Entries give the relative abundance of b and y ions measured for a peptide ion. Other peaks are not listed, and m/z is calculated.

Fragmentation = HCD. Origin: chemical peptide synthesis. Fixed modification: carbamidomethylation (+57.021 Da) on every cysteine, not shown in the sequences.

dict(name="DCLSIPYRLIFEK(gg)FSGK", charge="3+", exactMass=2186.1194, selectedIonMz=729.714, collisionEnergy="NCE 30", peakList=[(147.113,1,"y1"),(204.134,3,"y2"),(276.065,40,"b2"),(291.166,6,"y3"),(389.149,9,"b3"),(438.235,5,"y4"),(476.181,8,"b4"),(478.745,1,"y7^2+"),(503.245,1,"b8^2+"),(669.880,1,"y10^2+"),(680.373,5,"y5"),(751.412,2,"y11^2+"),(799.938,100,"y12^2+"),(809.415,4,"y6"),(856.480,21,"y13^2+"),(899.996,82,"y14^2+"),(956.538,58,"y15^2+"),(1118.566,2,"b9")])

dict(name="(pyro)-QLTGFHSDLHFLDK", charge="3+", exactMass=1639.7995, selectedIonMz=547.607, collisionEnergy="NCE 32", peakList=[(147.113,59,"y1"),(225.123,19,"b2"),(262.140,67,"y2"),(326.171,33,"b3"),(330.179,60,"y5^2+"),(375.224,40,"y3"),(383.193,27,"b4"),(386.721,80,"y6^2+"),(444.235,3,"y7^2+"),(487.751,26,"y8^2+"),(522.292,86,"y4"),(530.261,5,"b5"),(556.280,100,"y9^2+"),(560.265,39,"b10^2+"),(629.814,17,"y10^2+"),(633.799,12,"b11^2+"),(658.325,53,"y11^2+"),(659.351,36,"y5"),(667.320,16,"b6"),(690.341,4,"b12^2+"),(708.849,39,"y12^2+"),(747.854,23,"b13^2+"),(754.352,4,"b7"),(772.435,8,"y6"),(869.379,55,"b8"),(887.462,7,"y7"),(974.494,25,"y8"),(982.463,30,"b9"),(1111.553,4,"y9"),(1119.522,4,"b10")])

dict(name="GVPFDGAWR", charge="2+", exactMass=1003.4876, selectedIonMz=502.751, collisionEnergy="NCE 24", peakList=[(157.097,2,"b2"),(245.132,2,"y4^2+"),(424.706,100,"y7^2+"),(489.257,2,"y4"),(604.284,6,"y5"),(751.352,4,"y6"),(848.405,10,"y7")])

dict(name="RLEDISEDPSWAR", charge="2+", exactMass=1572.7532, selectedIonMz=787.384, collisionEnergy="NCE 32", peakList=[(175.119,6,"y1"),(399.235,3,"b3"),(514.262,18,"b4"),(616.320,100,"y5"),(627.346,1,"b5"),(731.347,2,"y6"),(843.421,5,"b7"),(947.422,2,"y8"),(958.448,75,"b8"),(1060.506,10,"y9"),(1142.532,2,"b10"),(1175.533,1,"y10"),(1328.612,1,"b11"),(1417.659,1,"y12")])

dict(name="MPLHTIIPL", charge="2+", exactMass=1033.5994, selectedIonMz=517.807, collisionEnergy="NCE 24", peakList=[(229.155,100,"y2"),(342.239,3,"y3"),(403.733,2,"b7^2+"),(452.260,6,"b8^2+"),(479.243,1,"b4"),(580.291,1,"b5"),(693.375,10,"b6"),(806.459,67,"b7"),(903.566,1,"y8")])

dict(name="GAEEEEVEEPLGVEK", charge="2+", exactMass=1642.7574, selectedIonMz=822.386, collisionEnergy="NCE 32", peakList=[(129.066,18,"b2"),(147.113,14,"y1"),(258.108,19,"b3"),(276.155,30,"y2"),(375.224,11,"y3"),(387.151,15,"b4"),(432.245,38,"y4"),(516.194,6,"b5"),(545.329,5,"y5"),(642.382,100,"y6"),(645.236,12,"b6"),(744.305,7,"b7"),(771.425,21,"y7"),(873.347,5,"b8"),(900.467,54,"y8"),(999.536,39,"y9"),(1128.578,29,"y10"),(1257.621,14,"y11")])

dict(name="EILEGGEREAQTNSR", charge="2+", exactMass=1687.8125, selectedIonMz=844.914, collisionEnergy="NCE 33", peakList=[(175.119,25,"y1"),(243.134,50,"b2"),(481.244,25,"y8^2+"),(602.787,100,"y11^2+"),(676.337,25,"y6"),(780.392,38,"y14^2+"),(805.380,25,"y7")])

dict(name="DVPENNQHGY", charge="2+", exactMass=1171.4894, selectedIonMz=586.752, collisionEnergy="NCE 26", peakList=[(215.103,4,"b2"),(479.704,100,"y8^2+"),(732.306,2,"y6"),(861.349,1,"y7"),(958.401,13,"y8")])

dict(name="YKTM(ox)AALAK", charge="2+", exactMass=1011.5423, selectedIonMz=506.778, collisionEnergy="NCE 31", peakList=[(147.113,33,"y1"),(218.150,21,"y2"),(292.166,43,"b2"),(331.234,8,"y3"),(341.665,3,"b6^2+"),(361.199,2,"y7^2+"),(393.213,5,"b3"),(398.207,2,"b7^2+"),(402.271,5,"y4"),(425.247,56,"y8^2+"),(473.308,10,"y5"),(620.344,12,"y6"),(682.323,7,"b6"),(721.391,100,"y7"),(795.407,8,"b7"),(849.486,6,"y8"),(866.444,9,"b8")])

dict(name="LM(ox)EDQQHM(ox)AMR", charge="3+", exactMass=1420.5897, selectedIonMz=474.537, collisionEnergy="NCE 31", peakList=[(175.119,76,"y1"),(261.127,39,"b2"),(306.159,20,"y2"),(331.149,18,"y5^2+"),(377.197,69,"y3"),(459.208,25,"y7^2+"),(516.721,61,"y8^2+"),(524.232,51,"y4"),(581.242,61,"y9^2+"),(654.760,100,"y10^2+"),(661.291,49,"y5"),(789.349,25,"y6"),(917.408,12,"y7")])

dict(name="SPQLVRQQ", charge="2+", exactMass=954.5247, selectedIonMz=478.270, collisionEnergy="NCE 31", peakList=[(185.092,22,"b2"),(313.151,12,"b3"),(426.235,26,"b4"),(431.236,36,"y3"),(434.754,57,"y7^2+"),(530.305,74,"y4"),(643.389,100,"y5"),(771.447,86,"y6")])